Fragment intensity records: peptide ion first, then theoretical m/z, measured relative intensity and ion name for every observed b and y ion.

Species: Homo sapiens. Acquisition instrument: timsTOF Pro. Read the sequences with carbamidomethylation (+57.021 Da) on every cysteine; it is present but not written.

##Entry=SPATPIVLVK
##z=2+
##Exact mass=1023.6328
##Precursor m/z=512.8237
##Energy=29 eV
458.33 ... 1.000 y4
571.42 ... 0.920 y5
668.47 ... 0.810 y6
246.18 ... 0.686 y2
937.61 ... 0.577 y9
666.38 ... 0.467 b7
840.56 ... 0.453 y8
769.52 ... 0.212 y7

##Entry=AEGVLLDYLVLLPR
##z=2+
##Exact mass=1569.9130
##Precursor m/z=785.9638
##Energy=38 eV
583.34 ... 1.000 b6
470.26 ... 0.913 b5
861.44 ... 0.804 b8
1214.75 ... 0.710 y10
258.11 ... 0.652 b3
272.17 ... 0.652 y2
710.49 ... 0.630 y6
988.58 ... 0.616 y8
597.41 ... 0.587 y5
974.52 ... 0.543 b9
873.56 ... 0.536 y7
385.26 ... 0.500 y3
357.18 ... 0.420 b4
498.34 ... 0.384 y4
1073.59 ... 0.312 b10
1101.67 ... 0.290 y9

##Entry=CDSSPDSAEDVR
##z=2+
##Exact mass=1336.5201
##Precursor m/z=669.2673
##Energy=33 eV
888.41 ... 1.000 y8
389.21 ... 0.743 y3
820.28 ... 0.543 b8
450.13 ... 0.486 b4
518.26 ... 0.414 y4
1062.47 ... 0.400 y10
975.44 ... 0.336 y9

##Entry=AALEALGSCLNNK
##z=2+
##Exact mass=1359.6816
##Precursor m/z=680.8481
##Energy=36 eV
792.37 ... 1.000 y7
905.45 ... 0.417 y8
735.35 ... 0.320 y6
648.31 ... 0.310 y5
375.20 ... 0.264 y3
569.33 ... 0.230 b6
456.25 ... 0.228 b5
488.28 ... 0.218 y4
261.16 ... 0.215 y2
1105.53 ... 0.182 y10
385.21 ... 0.155 b4
976.49 ... 0.111 y9
626.35 ... 0.092 b7

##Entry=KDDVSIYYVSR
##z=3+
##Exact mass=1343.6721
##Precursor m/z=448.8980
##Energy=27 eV
687.35 ... 1.000 y5
524.28 ... 0.923 y4
244.13 ... 0.527 b2
545.26 ... 0.523 b5
887.46 ... 0.431 y7
344.18 ... 0.419 y5²⁺
800.43 ... 0.400 y6
458.22 ... 0.346 b4
359.16 ... 0.277 b3
361.22 ... 0.227 y3
821.40 ... 0.227 b7
658.34 ... 0.127 b6

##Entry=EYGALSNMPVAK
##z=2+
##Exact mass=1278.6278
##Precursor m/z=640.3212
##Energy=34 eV
746.39 ... 1.000 y7
859.47 ... 0.588 y8
414.27 ... 0.569 y4
987.53 ... 0.374 y10
545.31 ... 0.289 y5
930.51 ... 0.276 y9
659.35 ... 0.269 y6
218.15 ... 0.231 y2
293.11 ... 0.137 b2
350.13 ... 0.133 b3
317.22 ... 0.108 y3
421.17 ... 0.093 b4
534.26 ... 0.075 b5
1150.59 ... 0.075 y11
735.33 ... 0.053 b7
866.37 ... 0.031 b8